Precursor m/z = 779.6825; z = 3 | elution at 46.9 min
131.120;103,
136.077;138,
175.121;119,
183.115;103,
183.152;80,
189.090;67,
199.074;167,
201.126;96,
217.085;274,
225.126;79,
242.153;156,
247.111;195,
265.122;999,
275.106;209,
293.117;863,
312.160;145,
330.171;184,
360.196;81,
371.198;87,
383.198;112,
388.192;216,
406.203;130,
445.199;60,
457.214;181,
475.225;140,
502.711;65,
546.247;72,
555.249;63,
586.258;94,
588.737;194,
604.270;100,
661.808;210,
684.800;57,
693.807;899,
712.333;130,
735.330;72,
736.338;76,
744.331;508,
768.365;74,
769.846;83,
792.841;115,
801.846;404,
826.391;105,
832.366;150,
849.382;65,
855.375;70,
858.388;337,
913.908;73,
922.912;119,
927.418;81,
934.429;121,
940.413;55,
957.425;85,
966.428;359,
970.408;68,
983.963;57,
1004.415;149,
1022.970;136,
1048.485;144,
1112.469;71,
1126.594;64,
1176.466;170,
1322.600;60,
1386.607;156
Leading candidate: EYLSELDTPIGDGDHGM(ox)NMAR, 0.50; alternatively EYLSELDTPIGDGDHGMNM(ox)AR, 0.35
From protein: phosphoenolpyruvate--glycerone phosphotransferase (dhaL, A0A2R8A430); Protein positions: 22-42; Protein's organism: Carnobacterium divergens; Observed mass: 2336.026 Da
Matched peaks for the leading candidate:
- y1, 175.121
- y7, 832.366
- y9, 1004.415
- y9 2+, 502.711
- y11, 1176.466
- y11 2+, 588.737
- y13, 1386.607
- y13 2+, 693.807
- y14 2+, 744.331
- y15 2+, 801.846
- y16 2+, 858.388
- y17 2+, 922.912
- y18 2+, 966.428
- y19 2+, 1022.970
- b2, 293.117
- b3, 406.203
- y7-CH4SO, 768.365
- y9-CH4SO, 940.413
- y11-CH4SO, 1112.469
- y13-CH4SO, 1322.600
- y13-CH4SO 2+, 661.808
- y13-H2O 2+, 684.800
- y14-CH4SO 2+, 712.333
- y14-H2O 2+, 735.330
- y15-CH4SO 2+, 769.846
- y15-H2O 2+, 792.841
- y16-CH4SO 2+, 826.391
- y16-H2O 2+, 849.382
- y17-H2O 2+, 913.908
- y18-CH4SO 2+, 934.429
- y18-H2O 2+, 957.425
- b2-H2O, 275.106
- b3-H2O, 388.192
- b4-H2O, 475.225
- b5-H2O, 604.270
- a2, 265.122
- internal LS-H2O, 183.115
- internal SE-CO, 189.090
- internal SE-H2O, 199.074
- internal LS, 201.126
- internal SE, 217.085
- internal LSE-H2O, 312.160
- internal LSE, 330.171
- internal PIGD, 383.198
- internal SELD, 445.199
- internal PIGDGD, 555.249
- Imm-Y, 136.077

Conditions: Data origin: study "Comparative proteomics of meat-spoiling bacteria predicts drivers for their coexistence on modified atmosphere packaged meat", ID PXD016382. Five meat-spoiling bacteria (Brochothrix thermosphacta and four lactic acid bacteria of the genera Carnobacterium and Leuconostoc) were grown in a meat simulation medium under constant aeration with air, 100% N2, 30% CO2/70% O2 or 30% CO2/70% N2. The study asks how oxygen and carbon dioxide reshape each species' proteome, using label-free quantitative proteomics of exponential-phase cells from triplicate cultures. Conditions of this sample: material: bacterial cells; medium: meat simulation medium; time: exponential growth phase. The enzyme used for digestion was trypsin. For these measurements the instrument was Q Exactive HF-X and fragmentation was done by HCD.